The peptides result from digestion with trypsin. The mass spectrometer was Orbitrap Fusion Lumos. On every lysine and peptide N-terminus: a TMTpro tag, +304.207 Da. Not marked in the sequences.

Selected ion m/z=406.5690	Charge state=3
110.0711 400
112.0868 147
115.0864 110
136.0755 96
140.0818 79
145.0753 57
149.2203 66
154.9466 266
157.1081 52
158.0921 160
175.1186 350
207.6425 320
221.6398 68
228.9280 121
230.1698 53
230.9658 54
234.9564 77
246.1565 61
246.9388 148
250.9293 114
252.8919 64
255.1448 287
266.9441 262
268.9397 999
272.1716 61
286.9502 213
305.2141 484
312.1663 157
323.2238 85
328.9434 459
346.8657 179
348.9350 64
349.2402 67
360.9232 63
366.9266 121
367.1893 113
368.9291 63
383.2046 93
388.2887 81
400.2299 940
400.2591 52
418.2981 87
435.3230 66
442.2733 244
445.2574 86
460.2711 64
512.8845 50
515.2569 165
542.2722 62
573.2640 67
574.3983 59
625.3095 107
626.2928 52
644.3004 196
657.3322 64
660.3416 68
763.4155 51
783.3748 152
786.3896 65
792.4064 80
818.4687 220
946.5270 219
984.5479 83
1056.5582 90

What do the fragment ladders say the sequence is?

The precursor ion at m/z 406.5690 carries charge 3+, so its neutral mass is 1216.685 Da.

y ladder as read from the C-terminus, with water plus a proton (19.018) as the base:
y1 175.1186: +156.1008 = R
y2 272.1716: +97.0530 = P
y(n) 400.2299: +128.0583 = a gap, perhaps Q, or A + G
y(n) 515.2569: +115.0270 = D
y(n) 644.3004: +129.0435 = E
MH+ minus the last y ion: 573.39 = a gap, perhaps L/I + R, after taking off the terminal +304.21

The b series goes from the N-terminus, and its starting value is a proton (1.007):
b1 418.2981: +417.2908 = L/I with the terminal +304.21
b2 574.3983: +156.1002 = R
b4 818.4687: +244.0704 = a gap, perhaps D + E, or M(+15.99) + P
b(n) 946.5270: +128.0583 = a gap, perhaps Q, or A + G
From the end of the b ladder to the whole peptide (MH+, less water): 253.15 = a gap, perhaps P + R

What the steps support is LRED[128.0583 Da]PR; they leave the rest open. Each L may be isoleucine.

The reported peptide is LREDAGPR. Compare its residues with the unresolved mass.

128.0583: AG, 128.059 by calculation
Total: 1216.685 Da calculated, 1216.685 Da from the precursor.

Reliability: 99%
Fragment assignments: Imm-R-NH3 at 112.0868; y1-H2O at 157.1081; y1-NH3 at 158.0921; y1 at 175.1186; y2-NH3 at 255.1448; y2 at 272.1716; tag ion at 305.2141; y3-NH3 at 312.1663; y4-NH3 at 383.2046; y4 at 400.2299; b1 at 418.2981; b5 2+ at 445.2574; y5 at 515.2569; b2 at 574.3983; y6-H2O at 626.2928; y6 at 644.3004; y7-NH3 at 783.3748; b4 at 818.4687; b6 at 946.5270